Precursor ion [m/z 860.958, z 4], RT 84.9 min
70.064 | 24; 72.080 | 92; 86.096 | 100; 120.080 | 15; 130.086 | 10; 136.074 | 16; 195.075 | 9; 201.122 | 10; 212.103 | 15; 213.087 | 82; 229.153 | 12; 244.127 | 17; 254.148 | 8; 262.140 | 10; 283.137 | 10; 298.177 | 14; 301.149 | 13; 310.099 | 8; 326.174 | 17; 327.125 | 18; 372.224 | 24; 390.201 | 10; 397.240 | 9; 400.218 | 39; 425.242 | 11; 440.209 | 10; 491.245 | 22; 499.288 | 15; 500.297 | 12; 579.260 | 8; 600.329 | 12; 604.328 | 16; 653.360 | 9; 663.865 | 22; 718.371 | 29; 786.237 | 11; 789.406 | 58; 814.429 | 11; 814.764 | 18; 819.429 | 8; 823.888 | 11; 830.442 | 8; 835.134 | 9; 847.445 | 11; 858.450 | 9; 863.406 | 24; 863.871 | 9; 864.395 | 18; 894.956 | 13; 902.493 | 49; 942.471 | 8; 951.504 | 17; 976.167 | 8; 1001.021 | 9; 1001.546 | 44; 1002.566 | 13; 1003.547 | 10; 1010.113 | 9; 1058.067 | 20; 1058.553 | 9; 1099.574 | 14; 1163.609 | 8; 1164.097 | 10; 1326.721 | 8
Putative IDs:
- SGVGVVTAADIQLPHDVEIVNPDLVIANLTQDK (secure, 99%)
PTMs: none
Elemental formula: C151H250N40O51
Theoretical neutral mass: 3439.8199 Da
Explained intensity: 71%
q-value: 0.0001
Source protein: DNA-directed RNA polymerase subunit alpha (rpoA, G4STJ4)
Protein positions: 105-137
Organism: Methylotuvimicrobium alcaliphilum
Measured neutral mass: 3439.803 Da
Residues whose order the peaks leave open: S1-G2, A8-V17, P22-D23, D32-K33
Fragment ions:
70.064 | 24 <P immonium>; 72.080 | 92 <V immonium>; 86.096 | 100 <L/I immonium>; 120.080 | 15 <n/a>; 130.086 | 10 <y1-NH3>; 136.074 | 16 <n/a>; 195.075 | 9 <n/a>; 201.122 | 10 <internal-VT>; 212.103 | 15 <internal-NP>; 213.087 | 82 <internal-PD>; 229.153 | 12 <n/a>; 244.127 | 17 <b3>; 254.148 | 8 <n/a>; 262.140 | 10 <y2>; 283.137 | 10 <b4-H2O>; 298.177 | 14 <n/a>; 301.149 | 13 <b4>; 310.099 | 8 <n/a>; 326.174 | 17 <n/a>; 327.125 | 18 <n/a>; 372.224 | 24 <a5>; 390.201 | 10 <y3>; 397.240 | 9 <n/a>; 400.218 | 39 <b5>; 425.242 | 11 <n/a>; 440.209 | 10 <n/a>; 491.245 | 22 <y4>; 499.288 | 15 <b6>; 500.297 | 12 <n/a>; 579.260 | 8 <n/a>; 600.329 | 12 <b7>; 604.328 | 16 <y5>; 653.360 | 9 <b8-H2O>; 663.865 | 22 <y12++>; 718.371 | 29 <y6>; 786.237 | 11 <n/a>; 789.406 | 58 <y7>; 814.429 | 11 <n/a>; 814.764 | 18 <n/a>; 819.429 | 8 <n/a>; 823.888 | 11 <n/a>; 830.442 | 8 <b17++>; 835.134 | 9 <n/a>; 847.445 | 11 <n/a>; 858.450 | 9 <n/a>; 863.406 | 24 <n/a>; 863.871 | 9 <n/a>; 864.395 | 18 <n/a>; 894.956 | 13 <b18++>; 902.493 | 49 <y8>; 942.471 | 8 <n/a>; 951.504 | 17 <b19++>; 976.167 | 8 <n/a>; 1001.021 | 9 <b20++>; 1001.546 | 44 <y9>; 1002.566 | 13 <n/a>; 1003.547 | 10 <n/a>; 1010.113 | 9 <n/a>; 1058.067 | 20 <b21++>; 1058.553 | 9 <y19-NH3++>; 1099.574 | 14 <y31+++>; 1163.609 | 8 <y21-NH3++>; 1164.097 | 10 <b23++>; 1326.721 | 8 <y12>

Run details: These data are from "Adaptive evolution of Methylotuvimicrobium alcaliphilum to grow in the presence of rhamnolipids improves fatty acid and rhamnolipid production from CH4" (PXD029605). The specimen is from Methylotuvimicrobium alcaliphilum 20Z. Batch cultures in 10 ml Pi medium (3% NaCl) under methane:air at 30°C; cells harvested at 24 and 48 h, stored at −80°C; whole-proteome digestion and LC-MS/MS per published protocol; label-free NSAF quantification. Recorded for this sample: material: cells; medium: Pi medium with methane. Protease for the digest: trypsin. Note that the instrument was 6550 iFunnel Q-TOF LC/MS.